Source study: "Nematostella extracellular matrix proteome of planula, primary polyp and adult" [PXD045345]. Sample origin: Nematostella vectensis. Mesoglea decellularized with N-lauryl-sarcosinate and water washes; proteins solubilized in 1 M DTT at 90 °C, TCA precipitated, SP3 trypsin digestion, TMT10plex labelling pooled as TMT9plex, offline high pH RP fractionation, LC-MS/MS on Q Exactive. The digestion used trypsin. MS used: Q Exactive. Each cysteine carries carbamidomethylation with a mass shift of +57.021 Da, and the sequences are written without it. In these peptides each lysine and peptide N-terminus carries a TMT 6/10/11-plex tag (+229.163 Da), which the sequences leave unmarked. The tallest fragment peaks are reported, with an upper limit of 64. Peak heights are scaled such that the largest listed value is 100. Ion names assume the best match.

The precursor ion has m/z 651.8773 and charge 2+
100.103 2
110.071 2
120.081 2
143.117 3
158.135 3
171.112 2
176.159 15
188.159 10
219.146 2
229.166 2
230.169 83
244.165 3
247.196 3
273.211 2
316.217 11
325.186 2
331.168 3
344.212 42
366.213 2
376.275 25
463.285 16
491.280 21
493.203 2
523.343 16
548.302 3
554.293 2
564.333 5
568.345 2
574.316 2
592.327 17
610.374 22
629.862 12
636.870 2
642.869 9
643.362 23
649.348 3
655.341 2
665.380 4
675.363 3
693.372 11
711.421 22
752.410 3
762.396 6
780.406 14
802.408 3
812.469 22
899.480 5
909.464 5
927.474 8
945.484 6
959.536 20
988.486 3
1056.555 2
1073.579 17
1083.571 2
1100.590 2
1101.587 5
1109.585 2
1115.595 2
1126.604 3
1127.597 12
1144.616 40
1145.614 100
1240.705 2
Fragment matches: 376.28: y1 +K | 523.34: y2 +F | 610.37: y3 +S | 711.42: y4 +T | 812.47: y5 +T | 959.54: y6 +F | 344.21: b1 +N | 491.28: b2 +F | 592.33: b3 +T | 693.37: b4 +T | 780.41: b5 +S | 927.47: b6 +F | 574.32: b3-H2O | 675.36: b4-H2O | 762.40: b5-H2O | 909.46: b6-H2O | 316.22: a1 | 463.29: a2 | 564.33: a3 | 665.38: a4 | 752.41: a5 | 899.48: a6 | 642.87: parent-H2O 2+ | 643.36: parent-NH3 2+ | 120.08: F immonium | 230.17: intact tag
Candidates:
1. NFTTSFK (prob. 99%)
Mods: only the fixed ones | Error: +1.2 ppm | Bonds covered: 6 of 6 | Protein: Alpha actinin (NEMVEDRAFT_v1g206855, A7S4X0) | Position in protein: 164-170 | Order taken from the database: none